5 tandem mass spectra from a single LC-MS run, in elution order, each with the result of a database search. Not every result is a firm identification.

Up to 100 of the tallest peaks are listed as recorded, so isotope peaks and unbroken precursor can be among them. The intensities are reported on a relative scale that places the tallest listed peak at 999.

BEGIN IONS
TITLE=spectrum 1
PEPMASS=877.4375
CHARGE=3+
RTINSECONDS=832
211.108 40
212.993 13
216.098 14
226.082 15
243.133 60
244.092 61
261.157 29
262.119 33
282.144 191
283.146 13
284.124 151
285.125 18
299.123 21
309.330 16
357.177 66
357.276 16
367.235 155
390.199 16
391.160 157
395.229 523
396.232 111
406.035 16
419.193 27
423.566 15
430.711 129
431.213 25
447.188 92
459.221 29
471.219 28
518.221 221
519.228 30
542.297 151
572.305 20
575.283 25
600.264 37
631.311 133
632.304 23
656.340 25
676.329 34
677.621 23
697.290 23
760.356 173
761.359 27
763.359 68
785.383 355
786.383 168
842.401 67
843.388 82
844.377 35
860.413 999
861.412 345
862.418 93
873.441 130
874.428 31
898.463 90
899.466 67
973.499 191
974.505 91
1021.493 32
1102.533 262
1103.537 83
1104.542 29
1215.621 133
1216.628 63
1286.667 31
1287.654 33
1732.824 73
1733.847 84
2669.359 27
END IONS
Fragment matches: 261.157: y2, 390.199: y3, 575.283: y5, 676.329: y6, 763.359: y7, 860.413: y8, 430.711: y8++, 973.499: y9, 1102.533: y10, 1215.621: y11, 1286.667: y12, 1732.824: y16, 211.108: b2, 282.144: b3, 395.229: b4, 542.297: b5, 656.340: b6, 785.383: b7, 898.463: b8, 842.401: y8-H2O, 843.388: y8-NH3, 367.235: a4, 216.098: internal-TN, 226.082: internal-NE-H2O, 243.133: internal-EI, 244.092: internal-NE, 262.119: internal-FN, 284.124: internal-PAD, 357.177: internal-NEI, 391.160: internal-FNE, 447.188: internal-PADY, 471.219: internal-PSTNA, 518.221: internal-PADYA, 600.264: internal-PSTNAE, 631.311: internal-PADYAI, 283.146: b3 iso1, 285.125: internal-PAD iso1, 396.232: b4 iso1, 431.213: y8++ iso1, 519.228: internal-PADYA iso1, 786.383: b7 iso1, 861.412: y8 iso1, 862.418: y8 iso2, 899.466: b8 iso1, 974.505: y9 iso1, 1103.537: y10 iso1, 1104.542: y10 iso2, 1216.628: y11 iso1
Putative peptide: LN[-17.0265]AIFNEIPADYAIELPSTNAENK
Est. probability: 70%
Other possibilities: another sequence or form (prob. 30%)

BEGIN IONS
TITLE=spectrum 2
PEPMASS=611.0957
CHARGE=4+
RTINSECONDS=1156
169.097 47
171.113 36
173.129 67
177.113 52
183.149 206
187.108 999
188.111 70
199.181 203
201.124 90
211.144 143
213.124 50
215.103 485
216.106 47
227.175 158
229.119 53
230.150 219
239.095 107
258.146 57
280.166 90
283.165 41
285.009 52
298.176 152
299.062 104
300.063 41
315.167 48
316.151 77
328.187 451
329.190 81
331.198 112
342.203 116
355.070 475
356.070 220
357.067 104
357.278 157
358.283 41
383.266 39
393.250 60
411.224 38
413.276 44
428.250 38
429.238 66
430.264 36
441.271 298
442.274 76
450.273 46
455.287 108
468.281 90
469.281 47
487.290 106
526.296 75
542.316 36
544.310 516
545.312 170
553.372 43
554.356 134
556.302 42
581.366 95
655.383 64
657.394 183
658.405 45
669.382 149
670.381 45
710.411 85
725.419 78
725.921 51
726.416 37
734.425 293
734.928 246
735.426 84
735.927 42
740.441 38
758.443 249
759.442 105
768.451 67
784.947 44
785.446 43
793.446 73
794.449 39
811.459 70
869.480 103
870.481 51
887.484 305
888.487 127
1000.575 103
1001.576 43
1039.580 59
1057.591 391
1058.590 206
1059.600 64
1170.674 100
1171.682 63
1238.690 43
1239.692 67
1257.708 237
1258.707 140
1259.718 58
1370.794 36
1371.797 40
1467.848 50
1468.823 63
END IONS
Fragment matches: nothing assigned
Putative peptide: not identified

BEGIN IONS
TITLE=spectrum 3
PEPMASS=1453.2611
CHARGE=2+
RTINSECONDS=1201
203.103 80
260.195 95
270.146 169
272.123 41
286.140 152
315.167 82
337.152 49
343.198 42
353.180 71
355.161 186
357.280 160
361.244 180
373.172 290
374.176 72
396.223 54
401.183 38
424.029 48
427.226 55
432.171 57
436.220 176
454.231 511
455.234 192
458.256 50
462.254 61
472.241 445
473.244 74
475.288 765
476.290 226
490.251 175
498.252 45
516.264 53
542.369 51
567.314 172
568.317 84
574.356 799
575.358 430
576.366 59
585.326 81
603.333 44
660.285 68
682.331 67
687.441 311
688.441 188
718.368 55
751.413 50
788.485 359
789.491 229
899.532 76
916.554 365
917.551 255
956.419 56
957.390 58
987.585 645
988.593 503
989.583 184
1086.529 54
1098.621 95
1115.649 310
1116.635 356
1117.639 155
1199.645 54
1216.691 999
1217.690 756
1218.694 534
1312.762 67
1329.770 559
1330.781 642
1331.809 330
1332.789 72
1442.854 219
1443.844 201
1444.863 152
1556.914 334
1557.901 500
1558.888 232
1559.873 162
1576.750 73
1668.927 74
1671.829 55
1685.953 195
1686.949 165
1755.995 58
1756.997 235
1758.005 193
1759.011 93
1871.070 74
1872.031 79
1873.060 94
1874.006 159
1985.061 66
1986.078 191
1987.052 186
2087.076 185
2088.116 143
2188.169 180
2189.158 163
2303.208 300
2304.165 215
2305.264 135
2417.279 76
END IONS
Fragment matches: 260.195: y2, 361.244: y3, 475.288: y4, 574.356: y5, 687.441: y6, 788.485: y7, 916.554: y8, 987.585: y9, 1115.649: y10, 1216.691: y11, 1329.770: y12, 1442.854: y13, 1557.901: y14, 1685.953: y15, 1756.997: y16, 1872.031: y17, 1986.078: y18, 2087.076: y19, 2188.169: y20, 2303.208: y21, 203.103: b2, 490.251: b5, 603.333: b6, 718.368: b7, 1576.750: b15, 458.256: y4-NH3, 899.532: y8-NH3, 1098.621: y10-NH3, 1199.645: y11-NH3, 1312.762: y12-NH3, 1668.927: y15-NH3, 286.140: b3-H2O, 373.172: b4-H2O, 472.241: b5-H2O, 585.326: b6-H2O, 1671.829: b16-H2O, 462.254: a5, 315.167: internal-VNT, 343.198: internal-LTQ, 432.171: internal-DTTN, 374.176: b4-H2O iso1, 473.244: b5-H2O iso1, 476.290: y4 iso1, 575.358: y5 iso1, 576.366: y5 iso2, 688.441: y6 iso1, 789.491: y7 iso1, 917.551: y8 iso1, 988.593: y9 iso1, 1217.690: y11 iso1, 1218.694: y11 iso2, 1330.781: y12 iso1, 1686.949: y15 iso1, 1758.005: y16 iso1, 1759.011: y16 iso2, 2189.158: y20 iso1
Putative peptide: TTTSVIDTTNDAQN[+0.9840]LLTQAQTIVNTLK
Est. probability: 65%
Other possibilities: TTTSVIDTTNDAQ[+0.9840]NLLTQAQTIVNTLK (prob. 35%)

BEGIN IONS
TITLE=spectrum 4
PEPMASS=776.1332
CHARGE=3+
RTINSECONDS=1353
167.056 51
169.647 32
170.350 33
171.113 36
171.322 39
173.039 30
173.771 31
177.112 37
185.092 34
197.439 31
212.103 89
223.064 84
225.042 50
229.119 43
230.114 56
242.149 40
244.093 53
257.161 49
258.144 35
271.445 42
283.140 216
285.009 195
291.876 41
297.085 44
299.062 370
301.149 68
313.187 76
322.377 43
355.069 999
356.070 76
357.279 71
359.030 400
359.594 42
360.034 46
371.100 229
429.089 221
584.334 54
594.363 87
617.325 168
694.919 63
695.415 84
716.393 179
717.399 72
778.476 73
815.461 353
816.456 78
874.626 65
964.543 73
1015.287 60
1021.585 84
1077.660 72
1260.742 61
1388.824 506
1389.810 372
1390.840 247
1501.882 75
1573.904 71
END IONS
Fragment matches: 964.543: y8, 1077.660: y9, 1388.824: y12, 694.919: y12++, 1501.882: y13, 230.114: b2, 301.149: b3, 584.334: b6, 778.476: y14-NH3++, 212.103: b2-H2O, 283.140: b3-H2O, 242.149: internal-ALG, 695.415: y12++ iso1
Putative peptide: [+57.0215]-ATALGLAVAIPTLIAYNSLLRK
Est. probability: 30%
Other possibilities: another sequence or form (prob. 70%)

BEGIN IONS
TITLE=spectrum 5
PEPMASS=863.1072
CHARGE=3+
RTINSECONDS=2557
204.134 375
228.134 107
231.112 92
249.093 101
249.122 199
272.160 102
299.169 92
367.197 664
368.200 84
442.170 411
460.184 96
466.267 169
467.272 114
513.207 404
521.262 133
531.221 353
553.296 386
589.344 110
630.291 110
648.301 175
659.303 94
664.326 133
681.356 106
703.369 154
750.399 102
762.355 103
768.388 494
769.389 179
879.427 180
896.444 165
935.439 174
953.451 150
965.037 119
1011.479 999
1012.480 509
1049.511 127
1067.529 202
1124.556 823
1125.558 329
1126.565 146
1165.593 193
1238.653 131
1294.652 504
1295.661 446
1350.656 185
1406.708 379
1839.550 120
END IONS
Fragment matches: nothing assigned
Putative peptide: unassigned

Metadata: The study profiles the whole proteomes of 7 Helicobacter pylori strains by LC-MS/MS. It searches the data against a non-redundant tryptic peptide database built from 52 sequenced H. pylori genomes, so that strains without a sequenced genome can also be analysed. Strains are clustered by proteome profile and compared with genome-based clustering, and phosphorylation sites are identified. The sample: organism: Helicobacter pylori. The proteins were cleaved with trypsin.